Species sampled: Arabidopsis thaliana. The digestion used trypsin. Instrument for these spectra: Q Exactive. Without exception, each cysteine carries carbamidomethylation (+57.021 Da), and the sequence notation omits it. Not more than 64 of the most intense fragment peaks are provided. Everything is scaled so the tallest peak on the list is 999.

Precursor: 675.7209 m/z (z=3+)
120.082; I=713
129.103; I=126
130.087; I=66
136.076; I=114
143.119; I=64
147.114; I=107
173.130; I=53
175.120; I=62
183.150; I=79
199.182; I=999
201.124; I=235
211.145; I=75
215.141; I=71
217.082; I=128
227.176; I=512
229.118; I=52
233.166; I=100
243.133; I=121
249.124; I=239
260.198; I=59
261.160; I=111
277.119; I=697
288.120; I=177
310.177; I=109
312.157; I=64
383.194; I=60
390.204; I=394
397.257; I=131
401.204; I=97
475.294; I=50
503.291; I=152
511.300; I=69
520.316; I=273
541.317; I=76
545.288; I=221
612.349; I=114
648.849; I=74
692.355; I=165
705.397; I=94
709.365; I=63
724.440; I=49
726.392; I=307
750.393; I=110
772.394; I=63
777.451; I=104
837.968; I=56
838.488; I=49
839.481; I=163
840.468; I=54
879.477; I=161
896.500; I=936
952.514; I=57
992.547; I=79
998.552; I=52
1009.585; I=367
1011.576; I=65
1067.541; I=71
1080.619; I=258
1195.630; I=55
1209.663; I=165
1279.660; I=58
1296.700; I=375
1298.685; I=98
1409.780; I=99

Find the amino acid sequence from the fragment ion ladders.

Precursor (3+) at m/z 675.7209: neutral mass 2024.141 Da.

y series | from C-terminus | start H2O + H+ (19.018):
y1 147.114: +128.096 = K
y2 260.198: +113.084 = L/I
y3 397.257: +137.059 = H
y4 511.300: +114.043 = N
y5 612.349: +101.049 = T
y6 726.392: +114.043 = N
y7 839.481: +113.089 = L/I
y8 896.500: +57.019 = G
y9 1009.585: +113.085 = L/I
y10 1080.619: +71.034 = A
y11 1209.663: +129.044 = E
y12 1296.700: +87.037 = S
y13 1409.780: +113.080 = L/I
Remainder from the last y ion to MH+: 615.37 = a gap, left open

b series | from N-terminus | start H+ (1.007):
b2 227.176: +226.169 = tentatively L/I + L/I
b4 503.291: +276.115 = a gap that may be E + F (this step gives no order)

b 503.291 plus y 1409.780 differs from the neutral mass plus two protons by 113.08 = L/I

So far the sequence reads {226.169}{276.115}LLSEALGLNTNHLK, with masses in place of the unread parts. Read L as L or I.

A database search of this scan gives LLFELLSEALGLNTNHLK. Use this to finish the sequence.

Gap 226.169 -> LL (226.168)
Gap 276.115 -> FE (276.111)
Whole peptide: calculated 2024.131 Da, measured 2024.141.

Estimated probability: 99%
Interpreted peaks: {"immonium F": 120.082, "y1-H2O": 129.103, "y1-NH3": 130.087, "y1": 147.114, "LS-CO internal": 173.130, "a2": 199.182, "LS internal": 201.124, "EL-CO internal": 215.141, "SE internal": 217.082, "b2": 227.176, "LF-CO internal": 233.166, "EL internal": 243.133, "FE-CO internal": 249.124, "y2": 260.198, "LF internal": 261.160, "FE internal": 277.119, "SEA internal": 288.120, "LFE internal": 390.204, "y3": 397.257, "LSEA internal": 401.204, "a4": 475.294, "b4": 503.291, "y4": 511.300, "y5": 612.349, "y12++": 648.849, "y13++": 705.397, "y6-NH3": 709.365, "y6": 726.392, "y7": 839.481, "y8-NH3": 879.477, "y8": 896.500, "y9-NH3": 992.547, "b9-H2O": 998.552, "y9": 1009.585, "y10": 1080.619, "y11": 1209.663, "y12-NH3": 1279.660, "y12": 1296.700, "y13": 1409.780}